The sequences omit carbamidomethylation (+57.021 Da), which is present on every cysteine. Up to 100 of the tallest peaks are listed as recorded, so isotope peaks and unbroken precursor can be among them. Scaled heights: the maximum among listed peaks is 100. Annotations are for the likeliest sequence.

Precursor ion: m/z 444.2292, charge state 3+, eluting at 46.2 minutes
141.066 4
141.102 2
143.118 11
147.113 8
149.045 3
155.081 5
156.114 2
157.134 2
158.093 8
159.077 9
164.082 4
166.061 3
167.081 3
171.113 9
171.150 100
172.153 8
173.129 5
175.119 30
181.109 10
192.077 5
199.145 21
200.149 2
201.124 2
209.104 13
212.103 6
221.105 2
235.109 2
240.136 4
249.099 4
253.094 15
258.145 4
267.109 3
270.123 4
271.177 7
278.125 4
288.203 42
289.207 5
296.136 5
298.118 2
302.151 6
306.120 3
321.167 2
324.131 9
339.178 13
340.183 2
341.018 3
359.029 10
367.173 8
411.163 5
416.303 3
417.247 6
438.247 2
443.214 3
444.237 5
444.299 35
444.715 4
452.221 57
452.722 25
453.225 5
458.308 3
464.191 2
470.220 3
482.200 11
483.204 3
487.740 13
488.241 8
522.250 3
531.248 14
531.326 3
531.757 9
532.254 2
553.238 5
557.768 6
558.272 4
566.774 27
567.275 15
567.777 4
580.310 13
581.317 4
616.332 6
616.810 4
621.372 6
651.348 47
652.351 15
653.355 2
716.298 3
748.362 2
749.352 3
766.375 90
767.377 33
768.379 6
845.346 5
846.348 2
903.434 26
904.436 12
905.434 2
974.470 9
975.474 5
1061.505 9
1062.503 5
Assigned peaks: 171.150 (a2) | 766.375 (y6) | 452.221 (y7++) | 651.348 (y5) | 288.203 (y2) | 767.377 (y6 13C) | 175.119 (y1) | 566.774 (y10++) | 903.434 (y7) | 452.722 (y7++ 13C) | 199.145 (b2) | 567.275 (y10++ 13C) | 253.094 (int HD) | 652.351 (y5 13C) | 580.310 (y4) | 209.104 (int AH) | 487.740 (y8++) | 904.436 (y7 13C) | 143.118 (int VA-CO) | 181.109 (int AH-CO) | 1061.505 (y9) | 171.113 (int VA) | 159.077 (int AS) | 974.470 (y8) | 324.131 (int AHD) | 172.153 (a2 13C) | 367.173 (int ASAH) | 158.093 (y1-NH3) | 488.241 (y8++ 13C) | 271.177 (y2-NH3) | 417.247 (y3) | 768.379 (y6 13C2) | 557.768 (y10-H2O++) | 975.474 (y8 13C) | 1062.503 (y9 13C) | 289.207 (y2 13C) | 296.136 (int SAH) | 453.225 (y7++ 13C2) | 411.163 (int SAHD) | 240.136 (int VAS-H2O) | 558.272 (y10-H2O++ 13C) | 141.066 (int AS-H2O) | 258.145 (int VAS) | 278.125 (int SAH-H2O) | 581.317 (y4 13C) | 567.777 (y10++ 13C2) | 749.352 (y6-NH3) | 905.434 (y7 13C2) | 748.362 (y6-H2O) | 235.109 (int AY) | 653.355 (y5 13C2) | 200.149 (b2 13C)
Suggested sequence: VVASAHDAYELR 99%
Modifications: none; Calculated mass: 1329.6677 Da; Precursor mass error: -1.5 ppm; Bond coverage: 10 of 11; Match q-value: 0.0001; Order not fixed by the main ion series: none

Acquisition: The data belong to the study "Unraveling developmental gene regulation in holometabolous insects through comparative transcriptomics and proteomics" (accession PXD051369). Species: Bombyx mori. Recorded for this sample: material: whole animal; time: egg, freshly laid (white); stage: egg. Proteolysis was carried out with trypsin. Recorded with HCD fragmentation (instrument: Orbitrap Exploris 480).